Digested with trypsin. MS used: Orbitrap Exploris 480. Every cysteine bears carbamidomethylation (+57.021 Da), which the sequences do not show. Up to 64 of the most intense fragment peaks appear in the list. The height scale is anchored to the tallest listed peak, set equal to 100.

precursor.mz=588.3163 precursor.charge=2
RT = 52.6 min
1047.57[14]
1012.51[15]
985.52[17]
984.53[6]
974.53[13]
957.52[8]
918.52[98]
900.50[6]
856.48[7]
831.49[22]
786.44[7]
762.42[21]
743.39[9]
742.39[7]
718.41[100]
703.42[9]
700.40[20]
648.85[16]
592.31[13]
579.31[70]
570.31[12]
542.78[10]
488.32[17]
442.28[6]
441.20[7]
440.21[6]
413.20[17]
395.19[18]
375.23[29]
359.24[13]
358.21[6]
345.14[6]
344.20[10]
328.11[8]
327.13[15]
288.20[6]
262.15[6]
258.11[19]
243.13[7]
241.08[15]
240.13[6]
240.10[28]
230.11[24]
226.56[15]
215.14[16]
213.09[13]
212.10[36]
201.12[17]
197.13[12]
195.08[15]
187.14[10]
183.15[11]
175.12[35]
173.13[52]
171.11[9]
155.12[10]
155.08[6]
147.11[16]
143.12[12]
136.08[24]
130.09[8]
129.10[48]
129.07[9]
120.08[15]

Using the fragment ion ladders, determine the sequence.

The 2+ precursor at m/z 588.3163 corresponds to a neutral mass of 1174.618 Da.

y series, C-terminal residue first, counted from water plus a proton (19.018):
y1 175.12: +156.10 = R
y2 288.20: +113.08 = L/I
y3 375.23: +87.03 = S
y4 488.32: +113.09 = L/I
y6 718.41: +230.09 = maybe E + T, or M + V; order not shown
y7 831.49: +113.08 = L/I
y8 918.52: +87.03 = S
y9 1047.57: +129.05 = E
Delta mass, final y ion to intact peptide (MH+): 128.06 = Q

b-ion series, N-terminus onward, starting at 1.007 (a proton):
b2 258.11: +257.10 = maybe A + W, or C(+57.02) + P, or E + Q; order not shown
b3 345.14: +87.03 = S

Reading, N- to C-terminus: QESL[230.09]LSLR (unresolved stretches are given as masses). L is written for L/I.

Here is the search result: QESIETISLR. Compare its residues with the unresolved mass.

230.09 Da is ET, whose residues add up to 230.090.
Total: 1174.619 Da calculated, 1174.618 Da from the precursor.

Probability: 0.99
Peaks accounted for: int SI-CO (173.13); y1 (175.12); int TI-CO (187.14); int TI-H2O (197.13); int SI (201.12); int TI (215.14); a2 (230.11); b2-H2O (240.10); b2-NH3 (241.08); int IE (243.13); b2 (258.11); y2 (288.20); b3-H2O (327.13); b3-NH3 (328.11); b3 (345.14); y3-NH3 (358.21); y3 (375.23); b4-H2O (440.21); b4-NH3 (441.20); y4 (488.32); p-H2O²⁺ (579.31); y6-H2O (700.40); y6 (718.41); y7 (831.49); y8 (918.52); y9 (1047.57)